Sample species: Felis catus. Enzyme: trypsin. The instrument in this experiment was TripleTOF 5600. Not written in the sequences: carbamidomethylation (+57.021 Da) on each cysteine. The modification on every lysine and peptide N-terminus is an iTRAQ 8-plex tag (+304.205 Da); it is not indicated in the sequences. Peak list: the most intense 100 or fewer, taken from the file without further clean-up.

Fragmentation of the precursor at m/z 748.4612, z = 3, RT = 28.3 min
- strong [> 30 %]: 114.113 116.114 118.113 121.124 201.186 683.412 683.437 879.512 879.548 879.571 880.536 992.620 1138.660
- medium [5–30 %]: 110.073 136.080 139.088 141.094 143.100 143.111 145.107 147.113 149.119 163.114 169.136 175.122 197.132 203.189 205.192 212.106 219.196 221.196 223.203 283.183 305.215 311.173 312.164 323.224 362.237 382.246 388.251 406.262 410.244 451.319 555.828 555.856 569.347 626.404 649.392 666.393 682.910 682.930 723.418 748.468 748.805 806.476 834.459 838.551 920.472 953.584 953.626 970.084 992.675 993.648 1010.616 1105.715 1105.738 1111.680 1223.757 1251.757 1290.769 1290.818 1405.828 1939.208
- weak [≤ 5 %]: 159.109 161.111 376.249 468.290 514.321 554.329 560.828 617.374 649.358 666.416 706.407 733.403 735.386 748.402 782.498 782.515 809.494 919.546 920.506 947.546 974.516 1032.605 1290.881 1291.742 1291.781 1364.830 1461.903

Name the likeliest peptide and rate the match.
TKDGQILPVPNVVVR
Confidence: confident, 99%

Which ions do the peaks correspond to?
reporter = 114.113; reporter = 116.114; reporter = 118.113; y1 = 175.122; intact tag = 305.215; internal VPN = 311.173; b1 = 406.262; internal VPNV = 410.244; b3-H2O++ = 468.290; b5-H2O++ = 560.828; y5-NH3 = 569.347; b6-H2O++ = 617.374; y6-NH3 = 666.393; b7++ = 682.930; y6 = 683.412; precursor+++ = 748.468; precursor+++ iso1 = 748.805; y7 = 782.498; b2 = 838.551; y8 = 879.548; y14++ = 919.546; b3 = 953.584; y9 = 992.620; b4 = 1010.616; y10 = 1105.715; b5 = 1138.660; a6 = 1223.757; b6 = 1251.757; y12 = 1290.769; b7 = 1364.830; y13 = 1405.828; b8 = 1461.903

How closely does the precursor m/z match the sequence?
Using the theoretical m/z of 748.4614, one obtains an error of -0.2 ppm.

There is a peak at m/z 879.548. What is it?
mz=879.548; ion=y8; description=the last 8 residues (PVPNVVVR), charge 1+